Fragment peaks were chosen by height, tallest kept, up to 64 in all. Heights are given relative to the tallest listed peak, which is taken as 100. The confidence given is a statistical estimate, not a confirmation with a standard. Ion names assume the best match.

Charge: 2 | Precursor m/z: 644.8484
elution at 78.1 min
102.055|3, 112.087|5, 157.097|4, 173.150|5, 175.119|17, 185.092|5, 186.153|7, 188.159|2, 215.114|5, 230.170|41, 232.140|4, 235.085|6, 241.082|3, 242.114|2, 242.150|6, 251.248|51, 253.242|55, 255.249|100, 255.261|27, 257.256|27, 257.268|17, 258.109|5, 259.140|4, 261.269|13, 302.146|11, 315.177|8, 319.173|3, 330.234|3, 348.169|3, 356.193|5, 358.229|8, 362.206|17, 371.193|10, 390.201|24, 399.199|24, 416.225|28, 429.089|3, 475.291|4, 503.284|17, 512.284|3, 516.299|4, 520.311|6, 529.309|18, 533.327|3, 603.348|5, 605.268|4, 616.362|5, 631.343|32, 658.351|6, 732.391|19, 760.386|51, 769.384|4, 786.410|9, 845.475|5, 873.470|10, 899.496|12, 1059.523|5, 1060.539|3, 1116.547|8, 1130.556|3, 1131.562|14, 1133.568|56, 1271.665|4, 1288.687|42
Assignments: 175.119 y1, 232.140 y2, 319.173 y3, 416.225 y4, 529.309 y5, 658.351 y6, 786.410 y7, 899.496 y8, 390.201 b1, 503.284 b2, 631.343 b3, 760.386 b4, 873.470 b5, 215.114 y2-NH3, 302.146 y3-NH3, 399.199 y4-NH3, 512.284 y5-NH3, 769.384 y7-NH3, 362.206 a1, 475.291 a2, 603.348 a3, 732.391 a4, 845.475 a5, 1288.687 p, 242.114 PSG internal, 371.193 LQE internal, 102.055 imm. E, 112.087 imm. R-NH3, 230.170 intact tag
Assignment: [TMT6plex]-C[Carbamidomethyl]LQEIPSGR, probability 0.99
Calculated monoisotopic mass: 1287.6808 Da
Cleavages seen: 8 of 8
Neutral mass: 1287.682 Da
Order taken from the database: none

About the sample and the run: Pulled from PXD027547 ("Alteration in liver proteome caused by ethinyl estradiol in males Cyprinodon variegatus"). Source species: Cyprinodon variegatus. Sample details: run type: fraction series; material: liver; sex: male; TMT mix: 5 ethinyl estradiol 100 ng/L pools and 5 solvent control (DMSO) pools; time: 7 days exposure. The protease here was trypsin. Mass spectrometer: LTQ Orbitrap Elite.